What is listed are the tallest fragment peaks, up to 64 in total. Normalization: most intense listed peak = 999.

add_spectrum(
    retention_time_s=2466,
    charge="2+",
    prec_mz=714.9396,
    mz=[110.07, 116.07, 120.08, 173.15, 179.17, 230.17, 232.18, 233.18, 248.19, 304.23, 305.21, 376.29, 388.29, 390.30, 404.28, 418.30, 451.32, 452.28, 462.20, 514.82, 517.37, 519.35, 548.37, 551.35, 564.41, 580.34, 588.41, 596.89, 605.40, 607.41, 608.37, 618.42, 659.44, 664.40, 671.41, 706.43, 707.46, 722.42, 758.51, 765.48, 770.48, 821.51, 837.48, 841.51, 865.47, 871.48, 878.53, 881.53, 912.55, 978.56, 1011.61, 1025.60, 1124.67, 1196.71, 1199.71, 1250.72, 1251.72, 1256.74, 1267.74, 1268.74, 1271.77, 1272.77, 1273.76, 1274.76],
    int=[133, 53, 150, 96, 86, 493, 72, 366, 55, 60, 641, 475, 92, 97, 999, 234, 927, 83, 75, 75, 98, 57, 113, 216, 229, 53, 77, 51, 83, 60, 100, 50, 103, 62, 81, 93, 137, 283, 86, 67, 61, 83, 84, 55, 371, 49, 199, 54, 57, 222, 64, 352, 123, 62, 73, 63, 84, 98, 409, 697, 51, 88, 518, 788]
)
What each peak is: 120.08 Imm-F, 305.21 whole tag, 376.29 a1, 404.28 b1, 451.32 y1, 462.20 FGNE[Methyl] internal, 551.35 b2, 564.41 y2, 608.37 b3, 706.43 precursor-NH3 2+, 707.46 y3, 722.42 b4, 821.51 y4, 837.48 a5, 865.47 b5, 878.53 y5, 978.56 b6, 1025.60 y6
Assignment: [TMTpro]-VFGNE[Methyl]IK[TMTpro]
Confidence in the match: highly likely, 90%
Runners-up: -
PTMs: a TMTpro tag on the N-terminus, methylation on E5 and a TMTpro tag on K7; Formula: C54[13C]14H111N11[15N]4O17; Calculated mass: 1427.8633 Da; Intensity explained: 47%; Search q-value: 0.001; Neutral mass: 1427.865 Da; Residues the ladder does not order: none

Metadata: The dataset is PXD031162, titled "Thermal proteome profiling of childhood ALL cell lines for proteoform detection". Sampled organism(s): Homo sapiens. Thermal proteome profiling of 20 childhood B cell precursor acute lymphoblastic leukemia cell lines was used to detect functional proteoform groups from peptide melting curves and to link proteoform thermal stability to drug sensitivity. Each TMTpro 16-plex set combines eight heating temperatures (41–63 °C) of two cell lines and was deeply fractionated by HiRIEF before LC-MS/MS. Sample conditions: material: cells; health: childhood B cell precursor acute lymphoblastic leukemia; extract: soluble protein after heat treatment; fraction: 56. The proteins had been digested by trypsin. Which instrument and fragmentation? Q Exactive HF and HCD.